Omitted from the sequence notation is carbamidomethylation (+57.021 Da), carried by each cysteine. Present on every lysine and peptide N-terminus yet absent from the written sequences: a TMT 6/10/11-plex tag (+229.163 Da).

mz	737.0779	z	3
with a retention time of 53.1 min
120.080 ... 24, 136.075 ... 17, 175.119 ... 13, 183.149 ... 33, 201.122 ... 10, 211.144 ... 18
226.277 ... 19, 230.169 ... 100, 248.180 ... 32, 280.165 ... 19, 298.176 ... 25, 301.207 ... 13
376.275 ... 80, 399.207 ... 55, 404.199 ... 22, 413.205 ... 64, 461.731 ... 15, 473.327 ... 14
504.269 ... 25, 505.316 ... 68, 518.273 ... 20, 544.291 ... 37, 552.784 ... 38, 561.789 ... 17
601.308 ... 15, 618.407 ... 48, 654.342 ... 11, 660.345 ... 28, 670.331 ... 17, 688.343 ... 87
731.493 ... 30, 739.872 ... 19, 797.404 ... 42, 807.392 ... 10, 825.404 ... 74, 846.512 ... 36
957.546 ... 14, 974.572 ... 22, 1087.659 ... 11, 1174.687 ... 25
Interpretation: AQDGSHPLSLQDLIEK 99%
Molecular formula: C91[13C]8H163N23[15N]2O31 | Theoretical neutral mass: 2208.2156 Da | Mass error: -1.7 ppm | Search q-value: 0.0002 | Protein's organism: Homo sapiens
Peak identities: [(230.169, "whole tag"), (688.343, "b5+"), (376.275, "y1+"), (825.404, "b6+"), (505.316, "y2+"), (413.205, "b6++"), (797.404, "a6+"), (552.784, "b9-H2O++"), (544.291, "b3+"), (846.512, "y5+"), (183.149, "internal-PL-CO"), (660.345, "a5+"), (1174.687, "y8+"), (298.176, "internal-PLS"), (974.572, "y6+"), (404.199, "b6-H2O++"), (518.273, "b8++"), (280.165, "internal-PLS-H2O"), (739.872, "b12++"), (211.144, "internal-PL"), (670.331, "b5-H2O+"), (561.789, "b9++"), (601.308, "b4+"), (461.731, "b7++"), (957.546, "y6-NH3+"), (301.207, "b1+"), (654.342, "internal-PLSLQD"), (1087.659, "y7+"), (807.392, "b6-H2O+"), (201.122, "internal-LS")]

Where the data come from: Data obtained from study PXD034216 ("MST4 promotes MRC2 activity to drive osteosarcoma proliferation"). In terms of species, the sample is from Homo sapiens. Enzyme used for proteolysis: trypsin. Measured on Orbitrap Fusion (HCD).